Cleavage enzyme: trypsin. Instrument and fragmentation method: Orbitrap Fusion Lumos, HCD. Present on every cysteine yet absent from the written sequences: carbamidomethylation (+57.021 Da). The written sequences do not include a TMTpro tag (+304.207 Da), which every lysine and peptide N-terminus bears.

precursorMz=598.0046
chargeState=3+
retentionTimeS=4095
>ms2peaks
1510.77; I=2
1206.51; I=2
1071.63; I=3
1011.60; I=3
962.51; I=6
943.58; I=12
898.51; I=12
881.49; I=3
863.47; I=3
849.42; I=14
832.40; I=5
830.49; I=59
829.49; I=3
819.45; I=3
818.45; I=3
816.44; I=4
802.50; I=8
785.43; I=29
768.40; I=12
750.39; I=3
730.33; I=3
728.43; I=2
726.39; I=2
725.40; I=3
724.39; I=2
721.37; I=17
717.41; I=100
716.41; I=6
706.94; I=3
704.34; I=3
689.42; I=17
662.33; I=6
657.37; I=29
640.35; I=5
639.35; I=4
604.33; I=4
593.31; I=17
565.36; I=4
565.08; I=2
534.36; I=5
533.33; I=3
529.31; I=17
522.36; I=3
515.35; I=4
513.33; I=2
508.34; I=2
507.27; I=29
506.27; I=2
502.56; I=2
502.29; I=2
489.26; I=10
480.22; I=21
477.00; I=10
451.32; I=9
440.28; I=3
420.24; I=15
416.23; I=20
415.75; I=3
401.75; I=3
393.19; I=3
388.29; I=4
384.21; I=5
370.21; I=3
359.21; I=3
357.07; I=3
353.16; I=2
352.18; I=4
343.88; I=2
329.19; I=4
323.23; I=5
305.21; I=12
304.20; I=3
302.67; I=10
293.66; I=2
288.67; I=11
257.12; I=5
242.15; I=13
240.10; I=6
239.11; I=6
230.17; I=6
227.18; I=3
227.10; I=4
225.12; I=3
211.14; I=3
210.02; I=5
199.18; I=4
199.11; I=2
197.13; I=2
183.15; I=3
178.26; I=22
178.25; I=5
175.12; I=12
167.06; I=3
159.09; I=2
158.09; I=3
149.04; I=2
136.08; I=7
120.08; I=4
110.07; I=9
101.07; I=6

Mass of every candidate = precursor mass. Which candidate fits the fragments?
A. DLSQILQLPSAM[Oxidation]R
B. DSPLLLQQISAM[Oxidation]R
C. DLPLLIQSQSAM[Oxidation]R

Result: B, DSPLLLQQISAM[Oxidation]R. The number of matched b and y ions is 5 for A, 14 for B and 5 for C.

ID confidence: 99%
Matched peaks: 101.07 immonium Q, 158.09 y1-17, 175.12 y1, 183.15 internal PL-28, 199.18 internal LL-28, 211.14 internal PL, 227.18 internal LL, 242.15 internal LQ, 257.12 internal QQ, 305.21 tag ion, 329.19 y3-64, 352.18 y6-18^2, 370.21 internal LQQ, 393.19 y3, 416.23 y4-64, 420.24 b1, 480.22 y4, 489.26 b2-18, 507.27 b2, 529.31 y5-64, 593.31 y5, 604.33 b3, 657.37 y6-64, 689.42 a4, 704.34 y6-17, 717.41 b4, 721.37 y6, 785.43 y7-64, 802.50 a5, 830.49 b5, 832.40 y7-17, 849.42 y7, 898.51 y8-64, 943.58 b6, 962.51 y8, 1011.60 y9-64, 1071.63 b7